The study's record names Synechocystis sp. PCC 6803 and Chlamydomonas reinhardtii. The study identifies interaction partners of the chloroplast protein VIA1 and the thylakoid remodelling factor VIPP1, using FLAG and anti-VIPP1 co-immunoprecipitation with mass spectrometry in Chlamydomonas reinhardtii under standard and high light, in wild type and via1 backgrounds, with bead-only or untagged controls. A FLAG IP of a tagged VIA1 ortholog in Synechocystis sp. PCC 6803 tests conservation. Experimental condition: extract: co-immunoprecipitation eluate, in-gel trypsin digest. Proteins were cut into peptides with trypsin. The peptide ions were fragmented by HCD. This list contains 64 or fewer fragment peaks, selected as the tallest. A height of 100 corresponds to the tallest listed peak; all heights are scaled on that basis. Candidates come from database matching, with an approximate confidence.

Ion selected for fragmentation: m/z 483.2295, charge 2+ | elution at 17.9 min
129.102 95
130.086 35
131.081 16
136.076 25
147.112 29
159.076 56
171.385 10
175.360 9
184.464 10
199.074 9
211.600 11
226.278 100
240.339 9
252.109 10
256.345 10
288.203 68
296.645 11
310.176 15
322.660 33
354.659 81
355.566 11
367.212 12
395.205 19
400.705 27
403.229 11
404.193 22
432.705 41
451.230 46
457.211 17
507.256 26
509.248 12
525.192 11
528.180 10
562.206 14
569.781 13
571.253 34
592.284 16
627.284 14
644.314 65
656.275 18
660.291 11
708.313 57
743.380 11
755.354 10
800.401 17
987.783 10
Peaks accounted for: y1 +K = 147.112, y2 +Y = 310.176, y3 +M(+15.99) = 457.211, y4 +N = 571.253, y5 +H = 708.313, y5^2 = 354.659, y6^2 +V = 404.193, y7^2 +G = 432.705, b2 +TG = 159.076, b4 +VH = 395.205, b5 +N = 509.248, b6 +M(+15.99) = 656.275, y1-18 = 129.102, y1-17 = 130.086, y4-64 = 507.256, y5-64 = 644.314, y5-64^2 = 322.660, y6-64 = 743.380, y7-64 = 800.401, y7-64^2 = 400.705, b6-64 = 592.284, a2 = 131.081, precursor-64^2 = 451.230, internal HNM(+15.99)Y = 562.206, immonium Y = 136.076
Suggested sequence: TGVHNM(+15.99)YK
Conf.: 0.99
Formula: C41H64N12O13S; Precursor mass error: +0.8 ppm; Bond coverage: 7 of 7; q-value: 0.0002; Protein: 60S ribosomal protein L18a (CHLRE_01g047750v5, A8HN50)